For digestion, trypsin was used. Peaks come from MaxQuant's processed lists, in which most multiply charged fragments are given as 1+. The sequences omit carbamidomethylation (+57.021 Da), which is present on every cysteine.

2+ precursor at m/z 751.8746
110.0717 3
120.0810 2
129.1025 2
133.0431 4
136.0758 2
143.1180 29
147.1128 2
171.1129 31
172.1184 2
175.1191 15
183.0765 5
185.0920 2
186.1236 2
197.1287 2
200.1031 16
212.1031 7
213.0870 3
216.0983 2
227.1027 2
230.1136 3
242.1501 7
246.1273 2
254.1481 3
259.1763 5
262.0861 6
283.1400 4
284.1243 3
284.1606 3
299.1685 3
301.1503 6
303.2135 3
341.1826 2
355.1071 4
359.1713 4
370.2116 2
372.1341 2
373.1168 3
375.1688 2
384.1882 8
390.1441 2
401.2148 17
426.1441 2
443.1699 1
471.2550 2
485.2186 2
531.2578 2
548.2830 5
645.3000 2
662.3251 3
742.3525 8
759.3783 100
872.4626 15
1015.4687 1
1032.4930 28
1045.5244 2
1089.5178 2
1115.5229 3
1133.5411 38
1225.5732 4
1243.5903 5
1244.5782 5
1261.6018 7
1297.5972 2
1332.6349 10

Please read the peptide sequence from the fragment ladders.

The precursor ion at m/z 751.8746 carries charge 2+, so its neutral mass is 1501.735 Da.

The y series goes from the C-terminus, and its starting value is water plus a proton (19.018):
y1 175.1191: +156.1013 = R
y3 401.2148: +226.0957 = a gap (could be E + P, in either order)
y4 548.2830: +147.0682 = F
y5 662.3251: +114.0421 = N
y6 759.3783: +97.0532 = P
y7 872.4626: +113.0843 = L/I
y8 1032.4930: +160.0304 = C(+57.02)
y9 1133.5411: +101.0481 = T
y10 1261.6018: +128.0607 = Q
y11 1332.6349: +71.0331 = A
Step from the last y ion to MH+: 170.11 = a gap (could be A + V, or G + L/I, in either order)

b ladder, starting at 1.007 for a proton, read from the N-terminus:
b2 171.1129: +170.1056 = a gap (could be A + V, or G + L/I, in either order)
b3 242.1501: +71.0372 = A
b4 370.2116: +128.0615 = Q
b5 471.2550: +101.0434 = T

These steps get as far as <gap 170.1056>AQTCLPNF<gap 226.0957>R, leaving the gaps open. Read L as L or I.

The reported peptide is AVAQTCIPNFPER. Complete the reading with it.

Gap 170.1056 -> AV (170.106)
Gap 226.0957 -> PE (226.095)
Calculated mass 1501.735 Da; observed 1501.735 Da.

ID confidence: 99%
Matched peaks:
120.0810 Imm-F
133.0431 Imm-C(cam)
143.1180 a2
171.1129 b2
172.1184 b2 M+1
175.1191 y1
200.1031 internal AQ
212.1031 internal PN
227.1027 internal PE
230.1136 internal QT
242.1501 b3
262.0861 internal TC
283.1400 internal AQT-H2O
301.1503 internal AQT
359.1713 internal PNF
370.2116 b4
372.1341 internal QTC-H2O
375.1688 internal TCI
384.1882 y3-NH3
390.1441 internal QTC
401.2148 y3
471.2550 b5
485.2186 internal CIPN
531.2578 y4-NH3
548.2830 y4
645.3000 y5-NH3
662.3251 y5
742.3525 y6-NH3
759.3783 y6
872.4626 y7
1015.4687 y8-NH3
1032.4930 y8
1115.5229 y9-H2O
1133.5411 y9
1243.5903 y10-H2O
1244.5782 y10-NH3
1261.6018 y10
1332.6349 y11